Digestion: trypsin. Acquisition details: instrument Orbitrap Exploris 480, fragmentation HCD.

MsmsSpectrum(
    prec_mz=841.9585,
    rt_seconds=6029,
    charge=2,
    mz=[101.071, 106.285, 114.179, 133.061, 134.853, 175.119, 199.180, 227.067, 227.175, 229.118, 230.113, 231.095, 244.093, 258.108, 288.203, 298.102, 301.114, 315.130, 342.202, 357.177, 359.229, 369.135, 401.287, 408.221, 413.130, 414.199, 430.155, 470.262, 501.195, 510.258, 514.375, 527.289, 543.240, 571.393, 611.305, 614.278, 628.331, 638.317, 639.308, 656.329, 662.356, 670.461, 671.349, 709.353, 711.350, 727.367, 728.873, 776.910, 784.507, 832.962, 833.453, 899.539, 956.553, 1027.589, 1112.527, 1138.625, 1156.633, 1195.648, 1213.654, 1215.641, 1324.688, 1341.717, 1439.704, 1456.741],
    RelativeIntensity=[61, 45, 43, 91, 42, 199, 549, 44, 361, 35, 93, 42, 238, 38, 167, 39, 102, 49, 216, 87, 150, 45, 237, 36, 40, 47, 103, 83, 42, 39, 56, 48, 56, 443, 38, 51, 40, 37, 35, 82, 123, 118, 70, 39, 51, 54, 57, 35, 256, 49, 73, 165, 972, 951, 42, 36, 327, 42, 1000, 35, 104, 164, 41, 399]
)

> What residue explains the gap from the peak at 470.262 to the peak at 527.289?
Gap: 57.027 | Match: glycine (G) | Residue mass: 57.021

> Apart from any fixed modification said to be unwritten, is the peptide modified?
None.

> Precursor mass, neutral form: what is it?
The m/z less the proton mass (1.00728), all multiplied by 2, is 1681.902 Da.

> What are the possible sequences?
LLDQGEAGDNVGLLLR (confident)

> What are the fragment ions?
imm. Q = 101.071, y1 = 175.119, a2 = 199.180, b2 = 227.175, int(LD) = 229.118, int(DQ) = 244.093, int(GEA) = 258.108, y2 = 288.203, int(DQG) = 301.114, int(QGE) = 315.130, b3 = 342.202, int(LDQ) = 357.177, y3 = 401.287, int(LDQG) = 414.199, int(DQGE) = 430.155, b4 = 470.262, b5-17 = 510.258, y4 = 514.375, b5 = 527.289, y5 = 571.393, a6 = 628.331, b6-18 = 638.317, b6 = 656.329, y13-18(2+) = 662.356, y6 = 670.461, b7-18 = 709.353, b7 = 727.367, y14(2+) = 728.873, y15-17(2+) = 776.910, y7 = 784.507, prec-18(2+) = 832.962, prec-17(2+) = 833.453, y8 = 899.539, y9 = 956.553, y10 = 1027.589, b11 = 1112.527, y11-18 = 1138.625, y11 = 1156.633, y12-18 = 1195.648, y12 = 1213.654, y13-17 = 1324.688, y13 = 1341.717, y14-17 = 1439.704, y14 = 1456.741

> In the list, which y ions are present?
y1, y2, y3, y4, y5, y6, y7, y8, y9, y10, y11, y12, y13 and y14.

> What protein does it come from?
Elongation factor Tu (tuf, Q8A463, Bacteroides thetaiotaomicron), residues 265 to 280 (shared; other genes: 3).

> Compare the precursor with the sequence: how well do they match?
The theoretical m/z is 841.9572, which gives an error of +1.5 ppm.

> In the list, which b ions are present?
b2, b3, b4, b5, b6, b7 and b11.